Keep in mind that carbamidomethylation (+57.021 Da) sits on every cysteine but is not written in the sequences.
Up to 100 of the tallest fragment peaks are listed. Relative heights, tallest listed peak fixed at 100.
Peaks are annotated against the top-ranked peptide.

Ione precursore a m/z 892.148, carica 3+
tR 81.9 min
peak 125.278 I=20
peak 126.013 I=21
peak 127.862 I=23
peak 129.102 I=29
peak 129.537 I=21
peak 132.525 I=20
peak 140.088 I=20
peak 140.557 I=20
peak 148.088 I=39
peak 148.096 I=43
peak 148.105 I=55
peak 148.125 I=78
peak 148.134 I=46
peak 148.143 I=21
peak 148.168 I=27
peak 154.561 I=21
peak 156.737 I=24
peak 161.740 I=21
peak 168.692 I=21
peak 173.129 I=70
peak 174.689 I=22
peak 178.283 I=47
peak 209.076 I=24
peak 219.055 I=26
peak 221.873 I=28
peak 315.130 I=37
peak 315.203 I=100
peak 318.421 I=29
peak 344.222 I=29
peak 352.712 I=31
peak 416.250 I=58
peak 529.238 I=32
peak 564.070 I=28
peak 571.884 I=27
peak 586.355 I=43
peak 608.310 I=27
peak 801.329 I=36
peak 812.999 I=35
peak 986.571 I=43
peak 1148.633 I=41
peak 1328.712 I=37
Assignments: 315.203 y3 +PAK, 416.250 y4 +T, 586.355 y6 +GL, 1148.633 y11, 129.102 y1-H2O, 173.129 a2, 315.130 int(DAQ)
Rank 1: SLDDAQIALAVINTTYASQIGLTPAK (confidence 60%)
Observed mass: 2673.422 Da

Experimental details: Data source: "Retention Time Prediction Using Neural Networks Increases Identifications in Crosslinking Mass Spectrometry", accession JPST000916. Organism: Escherichia coli. Sample conditions: material: Fanconi anaemia monoubiquitin ligase complex; extract: SCX fractionation; fraction: SCX 25 to 28. Proteins were cut into peptides with trypsin. Instrument: Q Exactive.